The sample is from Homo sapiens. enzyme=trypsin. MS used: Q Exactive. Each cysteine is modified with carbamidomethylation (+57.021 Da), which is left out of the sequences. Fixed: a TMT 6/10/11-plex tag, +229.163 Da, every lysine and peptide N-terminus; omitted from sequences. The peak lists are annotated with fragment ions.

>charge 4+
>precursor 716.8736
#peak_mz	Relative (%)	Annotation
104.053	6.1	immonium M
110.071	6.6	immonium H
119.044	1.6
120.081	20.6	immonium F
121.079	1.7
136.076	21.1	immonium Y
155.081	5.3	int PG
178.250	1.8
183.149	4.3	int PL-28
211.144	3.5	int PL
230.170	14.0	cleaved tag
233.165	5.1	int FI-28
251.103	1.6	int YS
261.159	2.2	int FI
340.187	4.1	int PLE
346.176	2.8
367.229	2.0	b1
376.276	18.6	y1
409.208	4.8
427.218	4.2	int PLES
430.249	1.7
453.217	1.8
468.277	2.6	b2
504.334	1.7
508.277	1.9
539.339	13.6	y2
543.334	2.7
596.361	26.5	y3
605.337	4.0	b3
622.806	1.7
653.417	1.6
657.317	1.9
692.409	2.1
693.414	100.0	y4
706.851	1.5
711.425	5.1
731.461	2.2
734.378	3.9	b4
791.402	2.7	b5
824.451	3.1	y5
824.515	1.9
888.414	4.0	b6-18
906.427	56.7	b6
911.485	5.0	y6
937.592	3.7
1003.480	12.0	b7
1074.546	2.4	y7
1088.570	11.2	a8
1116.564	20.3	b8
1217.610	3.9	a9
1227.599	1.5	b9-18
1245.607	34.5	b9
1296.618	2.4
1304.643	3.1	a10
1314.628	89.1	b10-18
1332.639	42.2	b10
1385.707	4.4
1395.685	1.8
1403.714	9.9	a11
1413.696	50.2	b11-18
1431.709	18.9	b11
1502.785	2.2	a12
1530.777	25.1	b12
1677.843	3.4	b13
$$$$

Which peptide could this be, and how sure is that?
HTHEGDPLESVVFIYSMPGYK
Reliability: 99%

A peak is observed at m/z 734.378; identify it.
m/z 734.378 is assigned as b4, that is, the first 4 residues (HTHE), charge 1+.

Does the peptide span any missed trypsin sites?
Missed cleavages: none.

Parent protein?
Twinfilin-2 (TWF2, Q6IBS0), residues 243 to 263.